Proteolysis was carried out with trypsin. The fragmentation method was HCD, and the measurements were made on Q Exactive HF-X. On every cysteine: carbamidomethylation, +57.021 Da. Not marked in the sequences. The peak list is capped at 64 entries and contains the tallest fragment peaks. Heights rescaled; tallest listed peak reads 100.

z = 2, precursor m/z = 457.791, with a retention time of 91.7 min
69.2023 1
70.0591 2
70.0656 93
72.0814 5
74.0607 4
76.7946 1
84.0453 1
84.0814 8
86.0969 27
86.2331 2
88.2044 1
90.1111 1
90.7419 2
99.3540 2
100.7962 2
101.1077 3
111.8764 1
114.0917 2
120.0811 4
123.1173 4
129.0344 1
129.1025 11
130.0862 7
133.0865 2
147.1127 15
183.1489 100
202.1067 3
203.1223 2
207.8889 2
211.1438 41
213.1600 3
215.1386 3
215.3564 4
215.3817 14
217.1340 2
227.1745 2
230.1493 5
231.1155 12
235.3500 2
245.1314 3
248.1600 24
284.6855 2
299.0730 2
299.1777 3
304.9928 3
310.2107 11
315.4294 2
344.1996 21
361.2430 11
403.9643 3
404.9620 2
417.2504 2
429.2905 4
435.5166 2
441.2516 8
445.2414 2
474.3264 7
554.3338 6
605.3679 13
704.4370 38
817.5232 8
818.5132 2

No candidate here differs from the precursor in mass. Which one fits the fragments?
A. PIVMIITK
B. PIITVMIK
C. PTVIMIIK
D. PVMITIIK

It is A, PIVMIITK. Matched b and y ions per candidate: 11 for A, 4 for B, 2 for C and 4 for D.

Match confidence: 99%
Peak annotations: 147.1127 [y(1)] | 248.1600 [y(2)] | 361.2430 [y(3)] | 474.3264 [y(4)] | 605.3679 [y(5)] | 704.4370 [y(6)] | 817.5232 [y(7)] | 211.1438 [b(2)] | 310.2107 [b(3)] | 441.2516 [b(4)] | 554.3338 [b(5)] | 129.1025 [y(1)-H2O] | 130.0862 [y(1)-NH3] | 230.1493 [y(2)-H2O] | 183.1489 [a(2)] | 203.1223 [internal VM-CO] | 213.1600 [internal IV] | 215.1386 [internal IT] | 227.1745 [internal II] | 231.1155 [internal VM] | 245.1314 [internal MI] | 344.1996 [internal IVM] | 70.0656 [Imm-P] | 72.0814 [Imm-V] | 74.0607 [Imm-T] | 84.0814 [Imm-K-NH3] | 86.0969 [Imm-L/I] | 101.1077 [Imm-K]